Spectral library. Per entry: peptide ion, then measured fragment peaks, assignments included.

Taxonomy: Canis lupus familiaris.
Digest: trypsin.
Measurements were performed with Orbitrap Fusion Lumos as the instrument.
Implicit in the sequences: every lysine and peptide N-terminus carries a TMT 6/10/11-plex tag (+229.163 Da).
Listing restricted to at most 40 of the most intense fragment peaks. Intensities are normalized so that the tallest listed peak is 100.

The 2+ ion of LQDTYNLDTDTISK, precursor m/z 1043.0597
(176.159; 8)
(186.153; 4)
(188.159; 9)
(230.170; 100) <whole tag>
(306.179; 4)
(315.259; 22) <a1>
(343.254; 33) <b1>
(376.276; 26) <y1>
(463.308; 41) <y2>
(471.313; 22) <b2>
(576.392; 9) <y3>
(586.340; 67) <b3>
(677.441; 33) <y4>
(687.388; 20) <b4>
(792.463; 4) <y5>
(822.456; 7) <a5>
(832.444; 5) <b5-H2O>
(850.452; 13) <b5>
(893.514; 23) <y6>
(964.494; 20) <b6>
(1008.535; 11) <y7>
(1021.548; 5)
(1050.581; 4)
(1077.580; 5) <b7>
(1121.623; 8) <y8>
(1167.302; 4)
(1192.606; 15) <b8>
(1235.674; 6) <y9>
(1236.669; 13)
(1391.665; 4) <b10-NH3>
(1399.742; 5)
(1408.681; 5) <b10>
(1409.686; 16)
(1499.792; 4) <y11>
(1615.811; 6)
(1856.923; 5)
(1910.963; 7)
(1927.997; 8)
(1931.980; 5)
(2068.106; 15)
Match confidence: 99%

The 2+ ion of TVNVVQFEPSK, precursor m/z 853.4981
(173.150; 5)
(214.119; 4) <int. VN>
(230.170; 50) <whole tag>
(287.192; 7)
(303.223; 11) <a1>
(313.188; 4) <int. VNV>
(331.218; 31) <b1>
(376.276; 24) <y1>
(402.292; 10) <a2>
(430.287; 24) <b2>
(463.308; 6) <y2>
(516.336; 7) <a3>
(544.330; 60) <b3>
(560.362; 100) <y3>
(615.404; 25) <a4>
(643.399; 49) <b4>
(671.393; 7) <y4-H2O>
(689.404; 18) <y4>
(714.473; 6) <a5>
(742.467; 31) <b5>
(759.492; 4)
(836.472; 23) <y5>
(842.529; 6) <a6>
(844.492; 5) <prec-H2O++>
(844.986; 11) <prec-NH3++>
(870.525; 35) <b6>
(946.521; 5) <y6-H2O>
(947.507; 12) <y6-NH3>
(964.531; 21) <y6>
(989.603; 3) <a7>
(1017.594; 13) <b7>
(1063.601; 18) <y7>
(1118.640; 4) <a8>
(1146.636; 26) <b8>
(1162.666; 5) <y8>
(1276.712; 7) <y9>
(1375.785; 4) <y10>
(1476.829; 5)
(1550.870; 6)
(1551.869; 12)
Match confidence: 99%